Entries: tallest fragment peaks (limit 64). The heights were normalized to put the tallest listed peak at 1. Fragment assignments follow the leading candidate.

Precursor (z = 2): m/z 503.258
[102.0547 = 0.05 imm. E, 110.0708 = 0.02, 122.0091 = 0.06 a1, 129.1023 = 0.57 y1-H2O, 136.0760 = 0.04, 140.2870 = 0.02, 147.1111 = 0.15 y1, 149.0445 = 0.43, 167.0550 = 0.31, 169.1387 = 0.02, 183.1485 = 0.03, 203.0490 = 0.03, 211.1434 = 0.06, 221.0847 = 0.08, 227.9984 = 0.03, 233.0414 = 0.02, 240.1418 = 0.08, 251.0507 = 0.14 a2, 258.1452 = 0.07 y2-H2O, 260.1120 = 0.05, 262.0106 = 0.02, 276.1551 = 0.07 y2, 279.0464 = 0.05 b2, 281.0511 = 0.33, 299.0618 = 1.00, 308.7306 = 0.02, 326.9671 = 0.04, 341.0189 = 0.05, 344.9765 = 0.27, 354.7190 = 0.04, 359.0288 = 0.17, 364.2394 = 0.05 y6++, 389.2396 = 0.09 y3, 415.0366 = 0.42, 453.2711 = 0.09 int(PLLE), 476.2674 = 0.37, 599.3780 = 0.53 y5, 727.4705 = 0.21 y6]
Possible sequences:
1. C[+45.9877]EKPLLEK	confident, 99%
Mods: methylthio (MMTS) blocking on C1 | Molecular formula: C43H76N10O13S2 | Theoretical neutral mass: 1004.5035 Da | Intensity explained: 35% | Backbone bonds with an ion: 5 of 7 | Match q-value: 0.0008 | From protein: Albumin (ALB, P02768) | Taxon: Homo sapiens | Stretches of unproven order: C1-E2, P4-L5

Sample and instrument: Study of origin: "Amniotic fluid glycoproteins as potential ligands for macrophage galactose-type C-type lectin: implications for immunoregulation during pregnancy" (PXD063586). Sample from Homo sapiens. Sample conditions: material: amniotic fluid. Proteins were subjected to digestion with trypsin. The measurements were made on Orbitrap Exploris 480.